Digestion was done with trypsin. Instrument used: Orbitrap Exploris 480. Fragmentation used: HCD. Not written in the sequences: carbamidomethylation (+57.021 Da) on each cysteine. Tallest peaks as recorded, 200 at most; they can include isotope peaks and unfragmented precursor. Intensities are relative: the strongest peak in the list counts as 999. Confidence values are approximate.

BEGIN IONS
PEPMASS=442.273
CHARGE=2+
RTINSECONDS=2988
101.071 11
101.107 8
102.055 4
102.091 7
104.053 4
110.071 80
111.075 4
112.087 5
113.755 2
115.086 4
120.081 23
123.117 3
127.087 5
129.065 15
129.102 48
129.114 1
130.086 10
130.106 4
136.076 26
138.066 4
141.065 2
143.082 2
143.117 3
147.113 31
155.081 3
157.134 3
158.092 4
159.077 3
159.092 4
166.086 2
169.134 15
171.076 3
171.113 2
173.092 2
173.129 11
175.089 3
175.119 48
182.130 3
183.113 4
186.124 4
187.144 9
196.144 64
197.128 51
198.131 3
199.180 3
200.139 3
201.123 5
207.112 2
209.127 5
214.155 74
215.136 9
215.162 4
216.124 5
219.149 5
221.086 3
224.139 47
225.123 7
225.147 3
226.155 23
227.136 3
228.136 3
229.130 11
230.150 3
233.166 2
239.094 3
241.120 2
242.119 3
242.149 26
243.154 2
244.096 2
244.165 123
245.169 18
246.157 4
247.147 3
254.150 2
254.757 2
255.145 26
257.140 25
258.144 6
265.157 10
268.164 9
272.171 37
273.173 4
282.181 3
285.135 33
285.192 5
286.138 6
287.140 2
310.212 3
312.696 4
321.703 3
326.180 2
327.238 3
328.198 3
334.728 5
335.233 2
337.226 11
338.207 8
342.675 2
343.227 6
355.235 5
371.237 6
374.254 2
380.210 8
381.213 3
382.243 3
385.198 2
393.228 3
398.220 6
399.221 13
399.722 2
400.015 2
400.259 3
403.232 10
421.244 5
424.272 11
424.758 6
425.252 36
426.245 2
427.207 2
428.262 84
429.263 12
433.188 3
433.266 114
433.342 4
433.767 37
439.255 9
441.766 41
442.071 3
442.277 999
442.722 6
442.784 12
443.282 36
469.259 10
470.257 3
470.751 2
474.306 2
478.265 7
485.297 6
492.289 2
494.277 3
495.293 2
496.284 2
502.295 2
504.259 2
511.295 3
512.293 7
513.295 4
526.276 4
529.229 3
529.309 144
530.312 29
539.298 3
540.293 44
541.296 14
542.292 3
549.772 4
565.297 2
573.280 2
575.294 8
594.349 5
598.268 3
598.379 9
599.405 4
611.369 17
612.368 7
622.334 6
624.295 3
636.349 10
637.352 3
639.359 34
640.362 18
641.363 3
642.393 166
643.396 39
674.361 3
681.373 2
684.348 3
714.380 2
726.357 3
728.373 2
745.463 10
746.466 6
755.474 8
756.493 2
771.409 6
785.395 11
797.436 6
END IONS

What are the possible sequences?
QIITGVPR, probability 0.99

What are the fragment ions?
101.071 is a1 | 112.087 is immonium R-17 | 129.114 is immonium R | 141.065 is internal-TG-18 | 158.092 is y1-17 | 159.077 is internal-TG | 169.134 is internal-VP-28 | 175.119 is y1 | 197.128 is internal-VP | 198.131 is internal-VP iso1 | 214.155 is a2 | 224.139 is b2-18 | 225.123 is b2-17 | 242.149 is b2 | 243.154 is b2 iso1 | 254.150 is internal-GVP | 255.145 is y2-17 | 258.144 is internal-TGV | 265.157 is y5^2 | 272.171 is y2 | 273.173 is y2 iso1 | 312.696 is y6-18^2 | 321.703 is y6^2 | 327.238 is a3 | 337.226 is b3-18 | 338.207 is b3-17 | 355.235 is b3 | 371.237 is y3 | 428.262 is y4 | 429.263 is y4 iso1 | 433.266 is prec-18^2 | 433.767 is prec-18^2 iso1 | 439.255 is b4-17 | 495.293 is b5-18 | 511.295 is y5-18 | 529.309 is y5 | 530.312 is y5 iso1 | 642.393 is y6 | 643.396 is y6 iso1 | 755.474 is y7
Likely co-fragmented peptide: HFLAAVPK (2+), giving 147.113 is y1 | 244.165 is y2 | 285.135 is b2 | 398.220 is b3 | 469.259 is b4 | 540.293 is b5 | 639.359 is b6 | 745.463 is y7